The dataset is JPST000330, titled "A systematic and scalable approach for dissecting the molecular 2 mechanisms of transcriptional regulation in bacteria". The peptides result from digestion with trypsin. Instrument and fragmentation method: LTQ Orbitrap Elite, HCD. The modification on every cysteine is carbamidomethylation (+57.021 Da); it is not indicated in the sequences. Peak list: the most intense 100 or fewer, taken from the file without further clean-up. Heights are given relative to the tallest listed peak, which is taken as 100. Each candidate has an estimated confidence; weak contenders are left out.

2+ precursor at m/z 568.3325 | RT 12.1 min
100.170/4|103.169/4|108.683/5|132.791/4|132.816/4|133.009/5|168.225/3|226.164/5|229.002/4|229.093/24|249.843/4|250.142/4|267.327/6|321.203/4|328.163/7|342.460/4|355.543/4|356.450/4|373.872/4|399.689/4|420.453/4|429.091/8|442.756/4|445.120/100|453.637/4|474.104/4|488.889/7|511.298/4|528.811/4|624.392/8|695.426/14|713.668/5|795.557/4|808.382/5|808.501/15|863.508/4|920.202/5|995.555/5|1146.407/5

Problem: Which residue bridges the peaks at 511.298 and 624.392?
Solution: The interval measures 113.094 and matches leucine or isoleucine (L/I), residue mass 113.084.

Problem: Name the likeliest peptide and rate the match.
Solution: NNVLALGDLAK[Label:13C(6)15N(2)] (prob. 99%)

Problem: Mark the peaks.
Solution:
226.164 → y2+
511.298 → y5+
624.392 → y6+
695.426 → y7+
808.501 → y8+
229.093 → b2+
328.163 → b3+

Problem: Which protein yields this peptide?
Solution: Probable hydrolase YcaC (ycaC, P21367), residues 38 to 48.

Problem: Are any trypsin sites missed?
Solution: There are none.